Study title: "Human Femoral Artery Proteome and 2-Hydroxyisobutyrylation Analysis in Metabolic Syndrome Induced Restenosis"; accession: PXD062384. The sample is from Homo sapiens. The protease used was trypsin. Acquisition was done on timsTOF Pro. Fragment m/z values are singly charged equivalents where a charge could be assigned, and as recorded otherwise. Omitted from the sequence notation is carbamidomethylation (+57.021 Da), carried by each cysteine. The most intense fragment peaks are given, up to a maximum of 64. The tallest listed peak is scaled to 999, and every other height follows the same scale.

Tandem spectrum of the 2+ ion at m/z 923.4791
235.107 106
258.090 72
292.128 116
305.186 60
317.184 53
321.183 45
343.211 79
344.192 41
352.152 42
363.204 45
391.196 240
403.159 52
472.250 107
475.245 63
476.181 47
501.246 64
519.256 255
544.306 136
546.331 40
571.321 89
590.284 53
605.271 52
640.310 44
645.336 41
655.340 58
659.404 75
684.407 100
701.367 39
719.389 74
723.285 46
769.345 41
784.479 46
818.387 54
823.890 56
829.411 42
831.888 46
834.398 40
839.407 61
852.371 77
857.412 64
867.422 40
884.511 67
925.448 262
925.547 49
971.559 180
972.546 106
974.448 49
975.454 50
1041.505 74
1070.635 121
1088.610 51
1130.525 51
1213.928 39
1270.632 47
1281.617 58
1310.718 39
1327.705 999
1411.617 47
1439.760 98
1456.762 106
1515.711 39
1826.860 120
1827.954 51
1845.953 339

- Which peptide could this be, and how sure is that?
  SFGVQPCVSTVLVEPAR
Assignment confidence: high, 99%
Other candidates: none in contention

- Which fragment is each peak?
  b_2 (235.107) | PC internal (258.090) | b_3 (292.128) | y_3 (343.211) | a_4 (363.204) | b_4 (391.196) | y_4 (472.250) | b_5-H2O (501.246) | b_5 (519.256) | y_5 (571.321) | y_12-H2O++ (655.340) | y_6 (684.407) | y_13-H2O++ (719.389) | b_8-H2O (857.412) | y_8 (884.511) | y_9 (971.559) | y_10 (1070.635) | y_12 (1327.705) | p (1845.953)

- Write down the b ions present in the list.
  b2, b3, b4 and b5.

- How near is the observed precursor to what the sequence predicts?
  The expected m/z is 923.4800, making the error -1.0 ppm.